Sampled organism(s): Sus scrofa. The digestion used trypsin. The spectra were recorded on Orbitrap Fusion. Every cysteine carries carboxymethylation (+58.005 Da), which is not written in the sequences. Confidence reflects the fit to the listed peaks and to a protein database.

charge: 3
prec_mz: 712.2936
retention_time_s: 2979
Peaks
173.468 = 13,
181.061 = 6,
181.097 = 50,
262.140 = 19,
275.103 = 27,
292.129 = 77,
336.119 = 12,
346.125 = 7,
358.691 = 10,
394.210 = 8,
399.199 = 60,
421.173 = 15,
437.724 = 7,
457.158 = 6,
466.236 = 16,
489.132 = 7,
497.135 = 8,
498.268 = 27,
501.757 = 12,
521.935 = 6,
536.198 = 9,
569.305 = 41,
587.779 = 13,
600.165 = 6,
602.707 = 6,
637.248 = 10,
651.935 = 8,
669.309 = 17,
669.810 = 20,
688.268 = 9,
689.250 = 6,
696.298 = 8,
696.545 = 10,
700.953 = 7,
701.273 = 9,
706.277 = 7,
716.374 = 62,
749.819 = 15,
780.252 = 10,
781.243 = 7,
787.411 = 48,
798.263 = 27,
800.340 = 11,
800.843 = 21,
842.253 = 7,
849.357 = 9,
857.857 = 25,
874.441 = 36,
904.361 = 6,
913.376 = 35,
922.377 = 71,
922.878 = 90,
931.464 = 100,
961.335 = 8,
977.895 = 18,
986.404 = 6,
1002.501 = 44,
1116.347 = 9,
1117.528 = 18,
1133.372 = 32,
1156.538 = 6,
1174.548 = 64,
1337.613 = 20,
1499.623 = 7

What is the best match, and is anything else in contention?
YQEDTCYGDAGSAFAVHDK
How sure: firm, 99%

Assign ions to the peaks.
262.140 (y_2) | 399.199 (y_3) | 498.268 (y_4) | 569.305 (y_5) | 716.374 (y_6) | 358.691 (y_6++) | 787.411 (y_7) | 394.210 (y_7++) | 874.441 (y_8) | 437.724 (y_8++) | 931.464 (y_9) | 466.236 (y_9++) | 1002.501 (y_10) | 501.757 (y_10++) | 1117.528 (y_11) | 1174.548 (y_12) | 587.779 (y_12++) | 1337.613 (y_13) | 669.309 (y_13++) | 749.819 (y_14++) | 800.340 (y_15++) | 857.857 (y_16++) | 922.377 (y_17++) | 986.404 (y_18++) | 292.129 (b_2) | 421.173 (b_3) | 536.198 (b_4) | 637.248 (b_5) | 798.263 (b_6) | 1133.372 (b_9) | 1156.538 (y_12-H2O) | 913.376 (y_17-H2O++) | 977.895 (y_18-NH3++) | 275.103 (b_2-NH3) | 780.252 (b_6-H2O) | 781.243 (b_6-NH3) | 1116.347 (b_9-NH3) | 336.119 (int YGD) | 346.125 (int EDT) | 497.135 (int CYGD) | 669.810 (y_13++ 13C) | 800.843 (y_15++ 13C) | 922.878 (y_17++ 13C)

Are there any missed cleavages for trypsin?
None present.

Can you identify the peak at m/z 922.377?
The ion y_17++ gives the peak at m/z 922.377; it corresponds to the last 17 residues (EDTCYGDAGSAFAVHDK), charge 2+.

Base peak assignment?
The peak at m/z 931.464 is the ion y_9, which here means the last 9 residues (GSAFAVHDK), charge 1+.